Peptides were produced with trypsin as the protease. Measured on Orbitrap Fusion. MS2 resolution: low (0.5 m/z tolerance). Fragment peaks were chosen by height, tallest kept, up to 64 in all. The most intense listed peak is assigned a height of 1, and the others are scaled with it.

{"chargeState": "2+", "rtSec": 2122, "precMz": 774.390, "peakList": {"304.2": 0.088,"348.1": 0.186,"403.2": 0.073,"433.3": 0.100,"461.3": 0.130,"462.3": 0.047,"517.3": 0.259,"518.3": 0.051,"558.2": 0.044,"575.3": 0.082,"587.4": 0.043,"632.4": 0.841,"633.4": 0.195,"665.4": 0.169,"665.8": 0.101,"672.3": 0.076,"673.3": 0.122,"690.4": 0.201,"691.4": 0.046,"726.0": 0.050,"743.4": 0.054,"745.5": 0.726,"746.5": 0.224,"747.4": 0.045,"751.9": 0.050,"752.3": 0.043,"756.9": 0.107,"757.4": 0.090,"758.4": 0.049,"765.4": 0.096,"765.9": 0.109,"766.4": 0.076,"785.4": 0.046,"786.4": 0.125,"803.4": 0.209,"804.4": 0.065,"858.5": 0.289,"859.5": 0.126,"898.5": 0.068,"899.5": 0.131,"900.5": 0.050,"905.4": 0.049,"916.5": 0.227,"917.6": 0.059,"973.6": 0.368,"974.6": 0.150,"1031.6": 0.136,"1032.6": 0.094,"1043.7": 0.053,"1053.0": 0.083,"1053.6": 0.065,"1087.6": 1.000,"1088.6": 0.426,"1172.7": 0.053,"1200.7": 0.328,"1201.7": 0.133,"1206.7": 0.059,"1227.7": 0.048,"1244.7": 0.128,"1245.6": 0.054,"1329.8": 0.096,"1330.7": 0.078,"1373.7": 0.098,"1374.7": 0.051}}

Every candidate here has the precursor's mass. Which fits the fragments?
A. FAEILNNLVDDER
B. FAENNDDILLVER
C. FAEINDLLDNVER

Best fit: C

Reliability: secure, 99%
Assignments:
304.2  y2
403.2  y3
517.3  y4
632.4  y5
745.5  y6
858.5  y7
973.6  y8
1087.6  y9
1200.7  y10
1329.8  y11
665.4  y11^2+
348.1  b3
461.3  b4
575.3  b5
690.4  b6
803.4  b7
916.5  b8
1031.6  b9
1244.7  b11
1373.7  b12
558.2  b5-17
672.3  b6-18
673.3  b6-17
785.4  b7-18
786.4  b7-17
898.5  b8-18
899.5  b8-17
1227.7  b11-17
433.3  a4
765.4  parent-18^2+
462.3  b4 isotope
518.3  y4 isotope
633.4  y5 isotope
691.4  b6 isotope
746.5  y6 isotope
804.4  b7 isotope
859.5  y7 isotope
900.5  b8-17 isotope
917.6  b8 isotope
974.6  y8 isotope
1032.6  b9 isotope
1088.6  y9 isotope
1201.7  y10 isotope
1245.6  b11 isotope
1330.7  y11 isotope
1374.7  b12 isotope